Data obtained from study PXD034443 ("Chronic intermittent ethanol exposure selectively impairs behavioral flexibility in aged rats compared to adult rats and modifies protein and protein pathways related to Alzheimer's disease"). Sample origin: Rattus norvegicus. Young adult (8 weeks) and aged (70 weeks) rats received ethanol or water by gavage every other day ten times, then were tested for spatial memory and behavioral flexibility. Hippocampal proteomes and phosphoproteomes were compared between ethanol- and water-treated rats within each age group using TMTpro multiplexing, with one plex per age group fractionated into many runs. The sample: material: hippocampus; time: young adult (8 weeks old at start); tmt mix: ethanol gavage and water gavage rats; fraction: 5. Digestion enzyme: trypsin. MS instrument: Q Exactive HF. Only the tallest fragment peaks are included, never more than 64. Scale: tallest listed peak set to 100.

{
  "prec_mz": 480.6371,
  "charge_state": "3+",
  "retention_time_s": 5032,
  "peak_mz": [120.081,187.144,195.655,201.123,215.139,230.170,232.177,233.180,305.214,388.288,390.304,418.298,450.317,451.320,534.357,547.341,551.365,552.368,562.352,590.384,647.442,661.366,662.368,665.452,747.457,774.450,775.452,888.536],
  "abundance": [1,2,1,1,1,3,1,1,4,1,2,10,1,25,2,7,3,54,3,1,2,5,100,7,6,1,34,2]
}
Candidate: [+304.2071]-IEDLITK[+304.2071]
Chance of being right: 70%
Alternative assignments: [+304.2071]-IEDIITK[+304.2071] (15%); [+304.2071]-LEDLLTK[+304.2071] (15%)
The sequence fits with Ile and with Leu.
Precursor neutral mass: 1438.889 Da
Fragment annotation, assuming the first:
m/z 187.144: int. IT-CO
m/z 215.139: int. IT
m/z 305.214: cleaved tag
m/z 390.304: a1
m/z 418.298: b1
m/z 451.320: y1
m/z 534.357: y2-H2O
m/z 547.341: b2
m/z 552.368: y2
m/z 647.442: y3-H2O
m/z 662.368: b3
m/z 665.452: y3
m/z 747.457: a4
m/z 775.452: b4
m/z 888.536: b5